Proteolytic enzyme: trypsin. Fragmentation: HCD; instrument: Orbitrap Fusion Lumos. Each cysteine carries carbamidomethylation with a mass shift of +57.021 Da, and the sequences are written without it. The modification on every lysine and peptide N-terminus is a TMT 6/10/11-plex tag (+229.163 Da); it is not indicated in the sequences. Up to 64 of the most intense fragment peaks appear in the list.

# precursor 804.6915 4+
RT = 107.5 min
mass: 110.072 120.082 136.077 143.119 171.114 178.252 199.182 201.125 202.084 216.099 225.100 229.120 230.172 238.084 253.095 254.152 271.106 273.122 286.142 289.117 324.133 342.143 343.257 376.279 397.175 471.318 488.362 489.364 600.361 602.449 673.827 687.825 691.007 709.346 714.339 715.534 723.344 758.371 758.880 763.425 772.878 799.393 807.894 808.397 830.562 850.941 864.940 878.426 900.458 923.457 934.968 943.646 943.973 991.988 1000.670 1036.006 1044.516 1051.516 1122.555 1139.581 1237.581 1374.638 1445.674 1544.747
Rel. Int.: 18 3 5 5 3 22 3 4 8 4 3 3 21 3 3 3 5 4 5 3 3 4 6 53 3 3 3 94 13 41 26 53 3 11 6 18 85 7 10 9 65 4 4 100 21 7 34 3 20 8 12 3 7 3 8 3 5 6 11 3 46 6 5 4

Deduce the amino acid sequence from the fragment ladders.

Taking the precursor at m/z 804.6915 with its charge of 4+, we get a neutral mass of 3214.737 Da.

y ladder (C-terminus first), start = water + proton (19.018):
y1 376.279: +357.261 = K(+229.16)
y2 489.364: +113.085 = L/I
y3 602.449: +113.085 = L/I
y4 715.534: +113.085 = L/I
y5 830.562: +115.028 = D
y6 943.646: +113.084 = L/I
y7 1000.670: +57.024 = G
Subtract the last y ion from the whole peptide (MH+): 2215.07 = an unread stretch

b ions, from the N-terminus, starting at a proton (1.007):
b1 343.257: +342.250 = L/I with the terminal +229.16
b2 471.318: +128.061 = Q
b3 600.361: +129.043 = E
b4 763.425: +163.064 = Y
b5 923.457: +160.032 = C(+57.02)
b6 1051.516: +128.059 = Q
b7 1122.555: +71.039 = A
b8 1237.581: +115.026 = D
b9 1374.638: +137.057 = H
b10 1445.674: +71.036 = A
b11 1544.747: +99.073 = V

Across the two ladders, b 1544.747 to the complement of y 1000.670: 671.33 = an unread stretch

Together the steps give LQEYCQADHAV[671.33 Da]GLDLLLK, with each open stretch written as its mass. Mass does not tell L from I, so L stands for either.

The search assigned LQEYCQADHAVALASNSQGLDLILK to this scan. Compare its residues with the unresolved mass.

671.33 Da is ALASNSQ, whose residues add up to 671.324.
The peptide's calculated mass is 3214.706 Da.

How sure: 99%
Peak labels: b12^2 at 808.40, y2 at 489.36, b10^2 at 723.34, b11^2 at 772.88, y1 at 376.28, b9^2 at 687.83, b8 at 1237.58, y3 at 602.45, b13^2 at 864.94, whole tag at 230.17, y5 at 830.56, b14^2 at 900.46, immonium H at 110.07, y4 at 715.53, b3 at 600.36, b15-18^2 at 934.97, b7 at 1122.56, b4 at 763.43, b5 at 923.46, y7 at 1000.67, internal SN at 202.08, b15^2 at 943.97, b10-18^2 at 714.34, b9 at 1374.64, b1 at 343.26, b6 at 1051.52, internal GLD at 286.14, internal AV-28 at 143.12, immonium Y at 136.08, b10 at 1445.67, b17^2 at 1044.52, internal SNS-18 at 271.11, internal ASN at 273.12, b12-18^2 at 799.39, internal SQ at 216.10, internal LD-28 at 201.13, b11 at 1544.75, internal LD at 229.12, internal AV at 171.11, b16-18^2 at 991.99, internal ADH at 324.13, internal DH at 253.10, b2 at 471.32, y6 at 943.65, internal SNS at 289.12, b17-17^2 at 1036.01, internal DH-28 at 225.10